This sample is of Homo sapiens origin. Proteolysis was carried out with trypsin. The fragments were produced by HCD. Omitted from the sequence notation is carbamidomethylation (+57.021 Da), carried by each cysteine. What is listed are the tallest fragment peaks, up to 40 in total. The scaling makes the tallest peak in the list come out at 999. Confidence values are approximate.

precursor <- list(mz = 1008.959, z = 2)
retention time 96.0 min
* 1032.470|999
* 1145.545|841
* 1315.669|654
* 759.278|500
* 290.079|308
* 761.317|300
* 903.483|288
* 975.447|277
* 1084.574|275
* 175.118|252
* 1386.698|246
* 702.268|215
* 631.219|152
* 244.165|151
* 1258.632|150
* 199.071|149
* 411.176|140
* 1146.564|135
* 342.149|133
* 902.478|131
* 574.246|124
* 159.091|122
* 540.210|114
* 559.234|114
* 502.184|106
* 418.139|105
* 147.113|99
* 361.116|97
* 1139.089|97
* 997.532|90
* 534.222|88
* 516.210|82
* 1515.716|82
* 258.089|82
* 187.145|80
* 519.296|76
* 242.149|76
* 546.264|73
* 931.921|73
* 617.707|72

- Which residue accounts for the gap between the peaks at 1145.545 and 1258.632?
  The gap comes to 113.087. The residue that fits is leucine or isoleucine (L/I), residue mass 113.084.

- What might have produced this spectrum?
  (-17.03)-QVMCEAGLLGTLMASCHR [99%]

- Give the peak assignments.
  175.118,y1
559.234,y4
761.317,y6
975.447,y8
1032.470,y9
1145.545,y10
1258.632,y11
1315.669,y12
1386.698,y13
1515.716,y14
342.149,b3
502.184,b4
631.219,b5
702.268,b6
759.278,b7
242.149,AGL internal
290.079,CE internal
361.116,CEA internal
418.139,CEAG internal

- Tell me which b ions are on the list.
  b3, b4, b5, b6 and b7.

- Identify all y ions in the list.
  y1, y4, y6, y8, y9, y10, y11, y12, y13 and y14.

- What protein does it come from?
  WD repeat- and FYVE domain-containing protein 4 (WDFY4, Q6ZS81), residues 875 to 892.

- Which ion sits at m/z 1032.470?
  The ion at m/z 1032.470 is y9, corresponding to the last 9 residues (GTLMASCHR), charge 1+.